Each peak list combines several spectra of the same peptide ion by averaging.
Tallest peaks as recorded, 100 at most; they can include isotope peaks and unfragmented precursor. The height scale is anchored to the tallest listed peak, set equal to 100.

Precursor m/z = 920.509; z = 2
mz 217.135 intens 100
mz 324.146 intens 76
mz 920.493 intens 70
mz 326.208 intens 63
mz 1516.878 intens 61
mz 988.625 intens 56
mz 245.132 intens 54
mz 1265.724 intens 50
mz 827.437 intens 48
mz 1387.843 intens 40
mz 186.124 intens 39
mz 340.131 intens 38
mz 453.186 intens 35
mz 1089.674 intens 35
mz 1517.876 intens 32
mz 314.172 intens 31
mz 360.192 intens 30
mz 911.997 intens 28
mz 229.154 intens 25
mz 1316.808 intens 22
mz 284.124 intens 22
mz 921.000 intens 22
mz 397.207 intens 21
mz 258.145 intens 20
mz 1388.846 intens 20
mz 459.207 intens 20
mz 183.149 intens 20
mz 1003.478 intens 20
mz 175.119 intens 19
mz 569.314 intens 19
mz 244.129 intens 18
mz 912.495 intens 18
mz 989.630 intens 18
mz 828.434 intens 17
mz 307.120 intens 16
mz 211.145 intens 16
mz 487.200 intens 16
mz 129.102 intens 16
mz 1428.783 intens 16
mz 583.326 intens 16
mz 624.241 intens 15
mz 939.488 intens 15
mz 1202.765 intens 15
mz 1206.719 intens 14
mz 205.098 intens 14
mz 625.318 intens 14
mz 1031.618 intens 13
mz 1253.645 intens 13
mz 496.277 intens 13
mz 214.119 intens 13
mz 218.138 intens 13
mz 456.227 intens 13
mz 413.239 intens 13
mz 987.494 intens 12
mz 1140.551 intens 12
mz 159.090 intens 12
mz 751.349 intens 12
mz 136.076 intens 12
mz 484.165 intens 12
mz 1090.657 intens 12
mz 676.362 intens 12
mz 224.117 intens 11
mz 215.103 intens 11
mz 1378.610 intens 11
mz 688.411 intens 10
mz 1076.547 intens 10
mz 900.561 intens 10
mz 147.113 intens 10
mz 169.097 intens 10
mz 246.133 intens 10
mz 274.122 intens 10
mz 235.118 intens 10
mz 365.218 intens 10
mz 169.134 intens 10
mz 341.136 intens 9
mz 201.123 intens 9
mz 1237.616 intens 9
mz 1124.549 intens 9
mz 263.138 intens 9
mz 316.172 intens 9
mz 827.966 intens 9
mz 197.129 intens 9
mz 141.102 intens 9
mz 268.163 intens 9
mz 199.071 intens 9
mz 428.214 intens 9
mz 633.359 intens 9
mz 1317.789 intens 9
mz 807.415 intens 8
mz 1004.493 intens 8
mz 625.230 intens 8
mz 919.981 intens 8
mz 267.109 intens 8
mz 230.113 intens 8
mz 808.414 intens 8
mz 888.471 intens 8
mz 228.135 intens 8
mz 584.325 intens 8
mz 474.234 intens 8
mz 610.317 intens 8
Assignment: WHEANLTPYLLTLLR (near certain)
Modifications: none | Elemental formula: C87H134N22O22 | Calculated mass: 1839.0043 Da | Bonds covered: 7 of 14
Matched peaks:
136.076,Imm-Y
159.090,Imm-W
175.119,y1
324.146,b2
428.214,internal-EANL
453.186,b3
751.349,b6
911.997,precursor-NH3²⁺
912.495,precursor-NH3²⁺ iso1
988.625,y8
989.630,y8 iso1
1089.674,y9
1202.765,y10
1316.808,y11
1387.843,y12
1388.846,y12 iso1
1516.878,y13
1517.876,y13 iso1

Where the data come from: Taxonomy: Escherichia coli. Fragmentation used: HCD.